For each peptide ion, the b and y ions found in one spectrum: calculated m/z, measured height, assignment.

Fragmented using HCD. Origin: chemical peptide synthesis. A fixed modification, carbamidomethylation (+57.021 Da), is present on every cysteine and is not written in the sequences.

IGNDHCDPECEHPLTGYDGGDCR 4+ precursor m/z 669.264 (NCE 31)
(171.113,11) b2
(175.119,14) y1
(225.592,8) y3++
(254.103,6) y4++
(282.613,12) y5++
(335.150,99) y2
(340.127,14) y6++
(400.183,6) b4
(406.653,9) b7++
(421.659,5) y7++
(450.169,21) y8++
(450.177,21) y3
(507.198,36) y4
(537.242,13) b5
(564.219,100) y5
(679.246,88) y6
(697.272,7) b6
(732.767,33) b12++
(781.293,7) b13++
(812.299,39) b7
(818.828,8) y14++
(837.835,8) b14++
(842.310,5) y7
(854.322,7) y22+++
(888.359,6) b15++
(899.331,21) y8
(916.870,44) b16++
(998.402,16) b17++
(1000.379,14) y9
(1210.516,19) y11
(1327.468,7) b11
(1464.527,10) b12

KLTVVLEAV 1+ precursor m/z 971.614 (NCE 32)
(242.186,22) b2
(343.234,19) b3
(442.302,50) b4
(541.371,100) b5
(654.455,75) b6
(783.497,57) b7
(854.535,75) b8

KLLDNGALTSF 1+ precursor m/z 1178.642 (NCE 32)
(166.086,3) y1
(242.186,6) b2
(253.118,7) y2
(354.166,7) y3
(355.270,24) b3
(467.250,10) y4
(470.297,52) b4
(641.362,17) b6
(709.352,6) y7
(712.399,87) b7
(825.483,100) b8
(926.531,54) b9
(937.463,4) y9
(1013.563,29) b10

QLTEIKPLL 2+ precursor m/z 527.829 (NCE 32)
(132.102,26) y1
(242.150,23) b2
(245.186,11) y2
(342.239,100) y3
(343.198,4) b3
(407.258,3) y7++
(462.282,7) b8++
(470.334,67) y4
(583.418,42) y5
(712.460,21) y6
(813.508,56) y7
(926.592,5) y8

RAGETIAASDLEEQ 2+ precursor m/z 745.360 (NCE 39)
(147.076,55) y1
(228.146,2) b2
(276.119,6) y2
(285.167,1) b3
(350.193,9) b7++
(385.711,3) b8++
(405.162,1) y3
(414.210,11) b4
(429.227,1) b9++
(515.257,13) b5
(543.283,1) b11++
(628.341,21) b6
(699.378,26) b7
(770.416,11) b8
(857.448,6) b9
(972.474,100) b10
(1085.559,8) b11
(1214.601,14) b12
(1343.644,4) b13

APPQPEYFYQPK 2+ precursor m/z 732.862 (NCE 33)
(147.113,51) y1
(169.097,100) b2
(244.166,71) y2
(266.150,11) b3
(372.224,10) y3
(394.208,16) b4
(535.287,15) y4
(620.304,11) b6
(648.817,14) y10++
(682.356,13) y5
(697.343,92) y11++
(845.419,17) y6
(1071.515,71) y8
(1296.626,61) y10

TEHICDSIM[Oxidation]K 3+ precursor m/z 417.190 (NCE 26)
(147.113,29) y1
(204.120,3) y3++
(231.098,8) b2
(247.636,8) y4++
(294.148,79) y2
(321.139,20) b5++
(368.156,80) b3
(378.653,33) b6++
(385.165,22) y6++
(407.232,64) y3
(422.169,16) b7++
(441.707,10) y7++
(481.241,31) b4
(494.264,75) y4
(510.236,48) y8++
(574.757,100) y9++
(609.291,76) y5
(641.271,12) b5
(756.298,17) b6
(769.322,36) y6
(843.330,21) b7
(882.406,18) y7
(956.414,4) b8

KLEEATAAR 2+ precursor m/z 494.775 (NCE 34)
(175.119,31) y1
(242.186,4) b2
(246.156,4) y2
(418.241,5) y4
(489.278,23) y5
(618.321,32) y6
(747.363,100) y7
(860.447,64) y8

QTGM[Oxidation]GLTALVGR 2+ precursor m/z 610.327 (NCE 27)
(175.119,5) y1
(230.114,21) b2
(232.140,57) y2
(287.135,3) b3
(308.692,1) y6++
(331.209,33) y3
(434.170,6) b4
(444.293,27) y4
(467.263,4) y9++
(491.192,1) b5
(495.774,6) y10++
(515.330,36) y5
(546.298,6) y11++
(604.276,4) b6
(616.378,100) y6
(705.324,1) b7
(729.462,16) y7
(776.361,1) b8
(786.483,56) y8
(889.445,2) b9
(933.519,6) y9
(988.513,1) b10
(990.540,32) y10
(1045.535,1) b11
(1091.588,5) y11

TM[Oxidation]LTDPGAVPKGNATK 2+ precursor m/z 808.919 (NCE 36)
(147.113,5) y1
(248.160,3) y2
(249.090,71) b2
(362.174,22) b3
(433.241,1) y4
(463.222,2) b4
(490.262,13) y5
(520.298,11) y11++
(578.249,6) b5
(618.357,2) y6
(715.410,100) y7
(803.360,1) b8
(814.478,12) y8
(885.515,2) y9
(942.537,7) y10
(1039.589,74) y11
(1154.616,6) y12
(1255.664,4) y13
(1368.748,2) y14

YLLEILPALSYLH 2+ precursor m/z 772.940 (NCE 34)
(156.077,46) y1
(269.161,25) y2
(277.155,100) b2
(390.239,33) b3
(400.719,5) y7++
(432.224,15) y3
(457.261,1) y8++
(519.281,38) b4
(632.340,14) y5
(703.377,5) y6
(800.430,55) y7
(913.514,15) y8
(1026.598,6) y9
(1155.641,5) y10
(1268.725,6) y11

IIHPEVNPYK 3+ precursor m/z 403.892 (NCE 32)
(147.113,28) y1
(204.118,15) y3++
(295.668,7) b5++
(310.176,32) y2
(364.234,71) b3
(407.229,72) y3
(423.721,11) y7++
(492.251,14) y8++
(521.272,20) y4
(590.330,33) b5
(620.340,16) y5
(689.398,13) b6
(749.383,11) y6
(803.441,8) b7
(846.436,100) y7

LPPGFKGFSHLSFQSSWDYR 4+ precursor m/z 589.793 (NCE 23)
(175.119,2) y1
(211.144,42) b2
(320.148,13) y4++
(338.182,42) y2
(363.664,8) y5++
(407.180,5) y6++
(453.209,39) y3
(471.209,2) y7++
(472.587,1) b13+++
(515.273,25) b14+++
(534.785,5) b10++
(544.284,10) b15+++
(573.295,4) b16+++
(591.327,2) b11++
(634.843,7) b12++
(639.289,71) y4
(708.377,14) b13++
(716.010,100) y18+++
(726.321,36) y5
(748.360,30) y19+++
(772.406,23) b14++
(813.353,55) y6
(815.922,16) b15++
(859.438,17) b16++
(941.411,2) y7
(952.478,17) b17++
(1175.512,2) y9

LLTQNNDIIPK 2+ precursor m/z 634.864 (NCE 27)
(147.113,15) y1
(227.175,34) b2
(244.166,100) y2
(328.223,7) b3
(357.250,13) y3
(471.256,14) y8++
(521.780,45) y9++
(578.322,14) y10++
(799.394,19) b7
(813.446,29) y7
(912.479,6) b8
(941.505,41) y8
(1025.563,14) b9
(1042.553,43) y9